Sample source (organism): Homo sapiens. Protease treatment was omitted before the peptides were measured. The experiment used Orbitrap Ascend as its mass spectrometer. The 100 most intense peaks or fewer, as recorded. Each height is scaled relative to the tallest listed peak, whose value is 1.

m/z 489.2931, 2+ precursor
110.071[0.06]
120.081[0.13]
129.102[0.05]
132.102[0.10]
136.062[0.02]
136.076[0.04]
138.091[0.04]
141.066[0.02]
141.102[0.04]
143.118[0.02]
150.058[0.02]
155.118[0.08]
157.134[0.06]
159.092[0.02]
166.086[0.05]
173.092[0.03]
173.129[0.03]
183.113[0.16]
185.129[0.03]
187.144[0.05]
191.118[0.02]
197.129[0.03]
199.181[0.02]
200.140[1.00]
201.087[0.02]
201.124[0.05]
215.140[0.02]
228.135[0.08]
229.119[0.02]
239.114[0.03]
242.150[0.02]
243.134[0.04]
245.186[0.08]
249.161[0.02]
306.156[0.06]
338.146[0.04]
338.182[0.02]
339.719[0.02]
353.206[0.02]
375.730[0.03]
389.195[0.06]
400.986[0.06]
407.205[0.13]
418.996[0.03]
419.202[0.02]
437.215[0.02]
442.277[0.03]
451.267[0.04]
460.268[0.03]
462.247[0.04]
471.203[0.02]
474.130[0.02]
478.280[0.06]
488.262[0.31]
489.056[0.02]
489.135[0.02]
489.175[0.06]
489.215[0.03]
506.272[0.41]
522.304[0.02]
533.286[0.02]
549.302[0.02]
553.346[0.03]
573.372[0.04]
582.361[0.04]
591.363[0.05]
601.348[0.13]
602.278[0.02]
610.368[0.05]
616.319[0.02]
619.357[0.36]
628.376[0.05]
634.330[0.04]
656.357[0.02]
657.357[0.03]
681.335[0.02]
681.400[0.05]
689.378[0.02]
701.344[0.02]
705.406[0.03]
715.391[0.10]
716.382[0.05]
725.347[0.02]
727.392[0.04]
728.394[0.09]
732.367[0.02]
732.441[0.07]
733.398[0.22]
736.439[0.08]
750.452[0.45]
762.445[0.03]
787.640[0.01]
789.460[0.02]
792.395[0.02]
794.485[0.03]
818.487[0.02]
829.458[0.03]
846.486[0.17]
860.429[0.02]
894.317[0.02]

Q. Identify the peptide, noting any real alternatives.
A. NLPAHTVII - near certain

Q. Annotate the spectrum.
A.
immonium H	110.07
y1	132.10
internal TV-28	173.13
internal TV-18	183.11
a2	200.14
internal TV	201.12
b2	228.14
internal HT	239.11
y2	245.19
internal PAH	306.16
internal HTV	338.18
y7^2+	375.73
internal PAHT	407.21
internal HTVI	451.27
internal PAHTV	506.27
b5	533.29
y5	582.36
b6-18	616.32
internal PAHTVI	619.36
b6	634.33
a7	705.41
b7-18	715.39
y7-18	732.44
b7	733.40
y7	750.45
a8	818.49
b8-17	829.46
b8	846.49

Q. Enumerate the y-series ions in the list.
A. y1, y2, y5 and y7.

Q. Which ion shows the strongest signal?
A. The peak at m/z 200.140 is a2: the first 2 residues (NL), charge 1+, minus CO.

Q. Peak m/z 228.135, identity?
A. The peak at m/z 228.135 is the ion b2, which here means the first 2 residues (NL), charge 1+.

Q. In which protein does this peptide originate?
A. U5 small nuclear ribonucleoprotein 200 kDa helicase (SNRNP200, O75643), residues 820 to 828.